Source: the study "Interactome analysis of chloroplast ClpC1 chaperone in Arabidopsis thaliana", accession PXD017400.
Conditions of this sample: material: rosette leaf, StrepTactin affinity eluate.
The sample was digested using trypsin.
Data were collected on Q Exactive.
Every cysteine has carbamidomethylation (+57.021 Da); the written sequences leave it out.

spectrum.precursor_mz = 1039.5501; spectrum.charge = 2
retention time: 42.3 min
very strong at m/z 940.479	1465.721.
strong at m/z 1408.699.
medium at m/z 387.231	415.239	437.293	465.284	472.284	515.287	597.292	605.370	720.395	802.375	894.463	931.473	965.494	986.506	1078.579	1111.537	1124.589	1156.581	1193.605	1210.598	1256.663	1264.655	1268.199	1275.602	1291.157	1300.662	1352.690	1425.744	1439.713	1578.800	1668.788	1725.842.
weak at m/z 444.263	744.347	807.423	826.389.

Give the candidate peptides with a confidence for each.
VVPGFLGGSADLASSN[+0.9840]MTLLK (near certain, 98%)

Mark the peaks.
y5	605.370
y6	720.395
y7	807.423
y8	894.463
y19-H2O^2	931.473
y19^2	940.479
y9	965.494
y10	1078.579
y11	1193.605
y12	1264.655
y14	1408.699
y15	1465.721
y16	1578.800

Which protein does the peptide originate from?
Transketolase-1, chloroplastic (TKL-1, Q8RWV0), residues 447 to 467 (shared; other genes: 1).

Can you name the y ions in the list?
y5, y6, y7, y8, y9, y10, y11, y12, y14, y15, y16 and y19.

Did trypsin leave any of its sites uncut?
No missed sites.

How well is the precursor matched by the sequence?
The deviation from the calculated m/z of 1039.5455 is +4.4 ppm.